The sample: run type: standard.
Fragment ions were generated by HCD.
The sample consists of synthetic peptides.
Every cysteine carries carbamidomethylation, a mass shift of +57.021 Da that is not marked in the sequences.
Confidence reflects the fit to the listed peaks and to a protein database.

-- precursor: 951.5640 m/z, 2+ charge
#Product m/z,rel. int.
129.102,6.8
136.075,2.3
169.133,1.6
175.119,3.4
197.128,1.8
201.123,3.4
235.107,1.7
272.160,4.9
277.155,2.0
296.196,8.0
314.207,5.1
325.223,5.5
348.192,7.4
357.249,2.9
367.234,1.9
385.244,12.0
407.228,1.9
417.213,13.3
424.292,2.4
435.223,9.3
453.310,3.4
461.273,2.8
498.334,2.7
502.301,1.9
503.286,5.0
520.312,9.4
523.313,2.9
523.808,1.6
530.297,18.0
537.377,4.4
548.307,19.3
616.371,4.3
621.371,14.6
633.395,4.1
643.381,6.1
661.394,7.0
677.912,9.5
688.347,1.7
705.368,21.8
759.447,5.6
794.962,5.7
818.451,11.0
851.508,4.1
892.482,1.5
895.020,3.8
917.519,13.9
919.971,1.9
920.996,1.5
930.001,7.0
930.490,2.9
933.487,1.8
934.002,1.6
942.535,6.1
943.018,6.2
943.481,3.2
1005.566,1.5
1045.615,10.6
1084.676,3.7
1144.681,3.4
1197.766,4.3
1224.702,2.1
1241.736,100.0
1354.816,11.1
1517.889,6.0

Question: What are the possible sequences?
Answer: LSLAYLPVKVIPSQAFR
ID confidence: 0.99

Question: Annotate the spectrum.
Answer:
mz,ion
136.075,immonium Y
169.133,int. PV-CO
175.119,y1
197.128,int. PV
201.123,b2
235.107,int. AY
272.160,int. SLA
277.155,int. YL
296.196,b3-H2O
314.207,b3
325.223,int. PVK
348.192,int. LAY
357.249,a4
367.234,b4-H2O
385.244,b4
424.292,int. PVKV
435.223,int. SLAY
461.273,int. LAYL
520.312,a5
523.313,y9²⁺
530.297,b5-H2O
537.377,int. PVKVI
548.307,b5
621.371,y11²⁺
633.395,a6
643.381,b6-H2O
661.394,b6
677.912,y12²⁺
688.347,y6-NH3
705.368,y6
759.447,y13²⁺
794.962,y14²⁺
818.451,y7
851.508,y15²⁺
895.020,y16²⁺
917.519,y8
1045.615,y9
1084.676,b10
1144.681,y10
1197.766,b11
1224.702,y11-NH3
1241.736,y11
1354.816,y12
1517.889,y13

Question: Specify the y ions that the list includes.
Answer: y1, y6, y7, y8, y9, y10, y11, y12, y13, y14, y15 and y16.

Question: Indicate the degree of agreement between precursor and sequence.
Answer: Error -0.2 ppm vs. calculated m/z 951.5642.

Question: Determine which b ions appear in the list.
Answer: b2, b3, b4, b5, b6, b10 and b11.